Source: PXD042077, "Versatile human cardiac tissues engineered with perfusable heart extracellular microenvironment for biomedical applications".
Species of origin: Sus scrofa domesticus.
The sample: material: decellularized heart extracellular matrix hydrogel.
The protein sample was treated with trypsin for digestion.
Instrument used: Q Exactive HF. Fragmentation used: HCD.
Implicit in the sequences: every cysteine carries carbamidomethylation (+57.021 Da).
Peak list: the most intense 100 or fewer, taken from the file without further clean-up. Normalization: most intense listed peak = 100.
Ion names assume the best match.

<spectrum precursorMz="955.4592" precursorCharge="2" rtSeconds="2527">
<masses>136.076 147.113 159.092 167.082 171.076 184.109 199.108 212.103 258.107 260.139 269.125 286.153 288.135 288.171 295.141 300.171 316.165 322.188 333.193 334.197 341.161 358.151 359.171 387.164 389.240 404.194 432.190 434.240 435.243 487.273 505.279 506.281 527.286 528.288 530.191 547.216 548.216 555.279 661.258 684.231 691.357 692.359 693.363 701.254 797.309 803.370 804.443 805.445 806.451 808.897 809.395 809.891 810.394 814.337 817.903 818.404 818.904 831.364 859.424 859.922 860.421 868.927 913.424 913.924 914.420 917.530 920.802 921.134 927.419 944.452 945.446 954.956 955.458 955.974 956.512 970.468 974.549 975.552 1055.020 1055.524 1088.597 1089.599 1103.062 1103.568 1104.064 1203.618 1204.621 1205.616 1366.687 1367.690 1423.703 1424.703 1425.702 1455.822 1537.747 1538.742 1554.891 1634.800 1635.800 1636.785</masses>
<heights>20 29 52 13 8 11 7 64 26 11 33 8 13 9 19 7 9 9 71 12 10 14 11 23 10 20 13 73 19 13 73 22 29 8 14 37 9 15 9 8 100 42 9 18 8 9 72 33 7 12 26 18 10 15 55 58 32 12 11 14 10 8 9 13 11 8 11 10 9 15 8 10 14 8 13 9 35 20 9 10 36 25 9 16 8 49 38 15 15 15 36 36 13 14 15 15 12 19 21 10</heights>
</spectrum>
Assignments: 147.11 y1 +K, 333.19 y2 +W, 434.24 y3 +T, 505.28 y4 +A, 691.36 y5 +W, 804.44 y6 +I, 917.53 y7 +I, 974.55 y8 +G, 1088.60 y9 +N, 1203.62 y10 +D, 1366.69 y11 +Y, 1423.70 y12 +G, 1537.75 y13 +N, 1634.80 y14 +P, 817.90 y14++, 316.17 y2-NH3, 487.27 y4-H2O, 808.90 y14-H2O++, 809.40 y14-NH3++, 859.42 y15-H2O++, 859.92 y15-NH3++, 258.11 b3-H2O, 955.46 prec++, 184.11 int PN-CO, 199.11 int TP, 212.10 int PN, 260.14 int TW-CO, 269.13 int PNG, 288.14 int TW, 300.17 int IW, 341.16 int WAT-H2O, 359.17 int WAT, 432.19 int PNGY, 547.22 int PNGYD, 661.26 int PNGYDN, 136.08 Imm-Y, 159.09 Imm-W, 334.20 y2 isotope, 435.24 y3 isotope, 506.28 y4 isotope, 548.22 int PNGYD isotope, 692.36 y5 isotope, 693.36 y5 2nd isotope, 805.45 y6 isotope, 806.45 y6 2nd isotope, 809.89 y14-NH3++ isotope, 810.39 y14-NH3++ 2nd isotope, 818.40 y14++ isotope, 818.90 y14++ 2nd isotope, 860.42 y15-NH3++ isotope, 975.55 y8 isotope, 1089.60 y9 isotope, 1204.62 y10 isotope, 1205.62 y10 2nd isotope, 1367.69 y11 isotope, 1424.70 y12 isotope, 1425.70 y12 2nd isotope, 1538.74 y13 isotope, 1635.80 y14 isotope
Proposed sequence: SSTPNGYDNGIIWATWK [0.99]
Mods: none; Explained intensity: 76%; Backbone bonds with an ion: 14 of 16; Protein match: Fibrinogen gamma chain (FGG, A0A8D1JIK3); Protein positions: 384-400; Protein's organism: Sus scrofa; Precursor neutral mass: 1908.904 Da; Residues the ladder does not order: S1-T3